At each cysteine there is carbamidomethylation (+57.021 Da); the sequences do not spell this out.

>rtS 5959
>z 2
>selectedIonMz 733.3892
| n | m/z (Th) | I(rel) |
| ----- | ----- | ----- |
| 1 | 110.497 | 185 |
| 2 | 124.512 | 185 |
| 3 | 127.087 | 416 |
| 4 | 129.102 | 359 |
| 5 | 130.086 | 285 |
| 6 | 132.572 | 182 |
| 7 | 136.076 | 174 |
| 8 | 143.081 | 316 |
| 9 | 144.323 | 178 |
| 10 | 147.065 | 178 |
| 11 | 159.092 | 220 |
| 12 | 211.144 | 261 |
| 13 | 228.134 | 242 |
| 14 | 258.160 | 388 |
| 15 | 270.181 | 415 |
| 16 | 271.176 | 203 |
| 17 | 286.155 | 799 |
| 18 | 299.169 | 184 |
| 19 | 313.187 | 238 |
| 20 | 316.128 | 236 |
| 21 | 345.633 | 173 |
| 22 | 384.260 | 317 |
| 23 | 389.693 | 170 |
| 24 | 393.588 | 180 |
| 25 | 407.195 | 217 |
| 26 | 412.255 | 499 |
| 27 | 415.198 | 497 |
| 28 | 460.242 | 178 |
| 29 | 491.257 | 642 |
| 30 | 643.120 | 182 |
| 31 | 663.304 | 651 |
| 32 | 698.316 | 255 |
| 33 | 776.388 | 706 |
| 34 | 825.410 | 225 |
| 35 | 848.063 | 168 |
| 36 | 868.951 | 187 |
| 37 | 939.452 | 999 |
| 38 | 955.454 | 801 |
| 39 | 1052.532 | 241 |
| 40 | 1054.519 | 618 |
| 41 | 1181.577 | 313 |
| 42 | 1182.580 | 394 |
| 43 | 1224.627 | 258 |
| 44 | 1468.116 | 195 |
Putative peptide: AAVGLVGSLYQMEK [firm, 99%]
Calculated monoisotopic mass: 1464.7647 Da | Mass error: -0.5 ppm
Matched peaks:
m/z 129.102: y1-H2O
m/z 130.086: y1-NH3
m/z 136.076: imm(Y)
m/z 143.081: b2
m/z 228.134: int. AVG
m/z 270.181: int. VGL
m/z 271.176: a4
m/z 299.169: b4
m/z 384.260: a5
m/z 407.195: y3
m/z 412.255: b5
m/z 698.316: y5
m/z 955.454: y8
m/z 1054.519: y9
m/z 1224.627: y11
Another precursor seems to contribute: VWELYIGDTQSR/2 at m/z 733.86, with b2 286.155, b3 415.198, y4 491.257, y6 663.304, y7 776.388, y8 939.452, y9 1052.532, y10 1181.577

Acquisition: This one is from Sparus aurata. Sample details: material: skin mucus; treatment: hypoxia. Protein digestion was performed with trypsin. The measurements were made on Q Exactive.